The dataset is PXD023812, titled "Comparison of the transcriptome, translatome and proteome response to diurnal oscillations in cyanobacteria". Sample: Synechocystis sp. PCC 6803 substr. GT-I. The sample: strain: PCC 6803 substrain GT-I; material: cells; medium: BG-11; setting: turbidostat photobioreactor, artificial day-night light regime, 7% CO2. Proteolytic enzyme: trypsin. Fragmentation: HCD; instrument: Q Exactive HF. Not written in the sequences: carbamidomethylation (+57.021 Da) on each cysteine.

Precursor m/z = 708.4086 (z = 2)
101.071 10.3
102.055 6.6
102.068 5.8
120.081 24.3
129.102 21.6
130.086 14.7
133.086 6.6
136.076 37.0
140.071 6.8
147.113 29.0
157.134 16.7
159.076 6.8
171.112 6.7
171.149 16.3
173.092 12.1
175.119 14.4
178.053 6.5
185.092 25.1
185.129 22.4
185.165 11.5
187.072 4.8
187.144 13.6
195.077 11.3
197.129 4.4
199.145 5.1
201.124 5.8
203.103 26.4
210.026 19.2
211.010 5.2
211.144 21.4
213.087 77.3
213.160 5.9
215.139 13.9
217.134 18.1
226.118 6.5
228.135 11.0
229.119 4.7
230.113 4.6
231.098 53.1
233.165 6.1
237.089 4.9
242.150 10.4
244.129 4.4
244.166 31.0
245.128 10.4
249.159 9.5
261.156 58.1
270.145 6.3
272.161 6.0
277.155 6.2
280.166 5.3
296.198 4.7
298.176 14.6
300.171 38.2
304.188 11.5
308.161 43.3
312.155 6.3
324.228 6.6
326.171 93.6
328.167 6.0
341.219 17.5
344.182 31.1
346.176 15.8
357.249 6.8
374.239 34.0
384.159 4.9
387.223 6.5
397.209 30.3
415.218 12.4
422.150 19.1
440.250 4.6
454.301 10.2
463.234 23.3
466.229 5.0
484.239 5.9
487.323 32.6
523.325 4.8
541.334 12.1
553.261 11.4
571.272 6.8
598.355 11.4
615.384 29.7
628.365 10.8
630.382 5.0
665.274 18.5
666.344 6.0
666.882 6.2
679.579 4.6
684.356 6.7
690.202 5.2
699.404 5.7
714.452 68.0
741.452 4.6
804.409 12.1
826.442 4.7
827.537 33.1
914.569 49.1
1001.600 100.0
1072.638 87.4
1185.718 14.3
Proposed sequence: ETIASSIVQLINK (confidence 99%)
Modified residues: none; Formula: C62H110N16O21; Mass error: -0.4 ppm; Explained intensity: 63%; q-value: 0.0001; Organism: Synechocystis sp.; Observed mass: 1414.803 Da
Peak identities: y_1 (147.113) | y_2 (261.156) | y_3 (374.239) | y_4 (487.323) | y_5 (615.384) | y_6 (714.452) | y_7 (827.537) | y_8 (914.569) | y_9 (1001.600) | y_10 (1072.638) | y_11 (1185.718) | b_2 (231.098) | b_3 (344.182) | b_4 (415.218) | y_1-18 (129.102) | y_1-17 (130.086) | y_2-17 (244.129) | y_5-17 (598.355) | b_2-18 (213.087) | b_3-18 (326.171) | b_4-18 (397.209) | b_5-18 (484.239) | b_6-18 (571.272) | b_7-18 (684.356) | a_1 (102.055) | a_2 (203.103) | a_4 (387.223) | precursor-18(2+) (699.404) | internal IA-28 (157.134) | internal AS (159.076) | internal IA (185.129) | internal IV-28 (185.165) | internal TI-28 (187.144) | internal TI-18 (197.129) | internal SI (201.124) | internal IV (213.160) | internal TI (215.139) | internal VQ (228.135) | internal QL (242.150) | internal IAS (272.161) | internal IVQ (341.219) | internal IVQL (454.301) | imm. Q (101.071)